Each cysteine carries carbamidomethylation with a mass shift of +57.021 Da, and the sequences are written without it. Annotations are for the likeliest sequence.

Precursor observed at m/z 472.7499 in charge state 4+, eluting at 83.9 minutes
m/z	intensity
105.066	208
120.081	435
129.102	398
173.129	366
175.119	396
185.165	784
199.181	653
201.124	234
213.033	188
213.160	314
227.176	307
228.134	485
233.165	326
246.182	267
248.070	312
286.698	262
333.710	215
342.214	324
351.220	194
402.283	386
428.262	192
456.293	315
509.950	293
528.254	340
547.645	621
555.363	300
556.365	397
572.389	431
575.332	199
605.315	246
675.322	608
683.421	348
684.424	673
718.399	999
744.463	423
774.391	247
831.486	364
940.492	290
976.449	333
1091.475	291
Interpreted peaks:
  175.119 y1 +R
  402.283 y3 +KV
  572.389 y5 +GL
  286.698 y5^2
  351.220 y6^2 +E
  509.950 y13^3
  547.645 y14^3 +L
  248.070 b2 +SC
  555.363 y5-17
  683.421 y6-18
  342.214 y6-18^2
  528.254 b9-17^2
Leading candidate: SCLVRPLMN[+0.9840]DEGLKVR
Reliability: 75%
Next best: anything else, 25%

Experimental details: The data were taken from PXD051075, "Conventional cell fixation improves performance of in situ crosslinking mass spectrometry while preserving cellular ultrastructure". The study covers Escherichia coli and Homo sapiens. Live, formaldehyde-fixed or fixed+permeabilized A549 cells labeled with 1 mM NHS ester for 30 min, Tris-quenched, formaldehyde reversed by boiling, SP3 cleanup, trypsin digest, C18 ZipTip; nanoLC C18 50 cm, Orbitrap Eclipse DDA stepped HCD. Recorded for this sample: strain: A549; material: cells; treatment: no fixation; dose: 1 mM labeling reagent; time: 30 min labeling; medium: Ham's F-12K with 10% FBS. The proteins had been digested by trypsin. Setup: Orbitrap Eclipse, HCD.